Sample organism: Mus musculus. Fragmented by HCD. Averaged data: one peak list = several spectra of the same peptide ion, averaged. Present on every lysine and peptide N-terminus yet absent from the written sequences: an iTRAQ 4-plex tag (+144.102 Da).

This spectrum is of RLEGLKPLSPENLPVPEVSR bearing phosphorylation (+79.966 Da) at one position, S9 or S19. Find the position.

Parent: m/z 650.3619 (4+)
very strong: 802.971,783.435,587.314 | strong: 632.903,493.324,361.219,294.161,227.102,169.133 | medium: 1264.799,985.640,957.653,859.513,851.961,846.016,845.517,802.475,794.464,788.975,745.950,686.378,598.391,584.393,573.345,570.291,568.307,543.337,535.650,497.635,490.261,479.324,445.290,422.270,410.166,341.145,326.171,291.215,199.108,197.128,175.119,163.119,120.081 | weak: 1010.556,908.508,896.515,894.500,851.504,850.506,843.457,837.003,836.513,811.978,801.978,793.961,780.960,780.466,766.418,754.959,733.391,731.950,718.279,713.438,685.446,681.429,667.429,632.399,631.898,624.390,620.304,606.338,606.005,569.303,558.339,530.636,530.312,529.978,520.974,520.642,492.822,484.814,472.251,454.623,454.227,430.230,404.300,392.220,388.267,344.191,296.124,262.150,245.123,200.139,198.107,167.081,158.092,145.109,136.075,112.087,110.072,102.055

The peptide is RLEGLKPLS[Phospho]PENLPVPEVSR; the site is S9. The ions y5^2+ at 294.161, y5 at 587.314 and y7 at 783.435 fit S9 and not S19.

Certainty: 0.99
What each peak is: 587.31 y5, 783.44 y7, 802.97 b12-H3PO4^2+, 632.90 b9-H3PO4^2+, 493.32 b6^2+, 294.16 y5^2+, 169.13 internal-PV-CO, 361.22 y3, 227.10 internal-PE, 859.51 b13-H3PO4^2+, 985.64 b6, 490.26 y4, 851.96 b12^2+, 745.95 b11-H3PO4^2+, 175.12 y1, 341.15 internal-PEN, 199.11 internal-PE-CO, 197.13 internal-PV, 598.39 b8^2+, 326.17 internal-VPE, 686.38 y6, 543.34 b3, 568.31 b12^3+, 1264.80 b9-H3PO4, 957.65 a6, 145.11 tag ion, 908.51 b13^2+, 713.44 b5, 262.15 y2, 681.43 b10-H3PO4^2+, 606.34 b13^3+ isotope, 158.09 y1-NH3, 344.19 y3-NH3, 245.12 y2-NH3, 718.28 internal-PLS[Phospho]PEN, 454.23 internal-PENL, 1010.56 y9, 569.30 y5-H2O, 896.52 y8, 392.22 y7^2+, 472.25 y4-H2O, 685.45 a5, 894.50 y15-H3PO4^2+, 484.81 b6-NH3^2+, 102.06 E immonium, 606.01 b13^3+, 112.09 R-NH3 immonium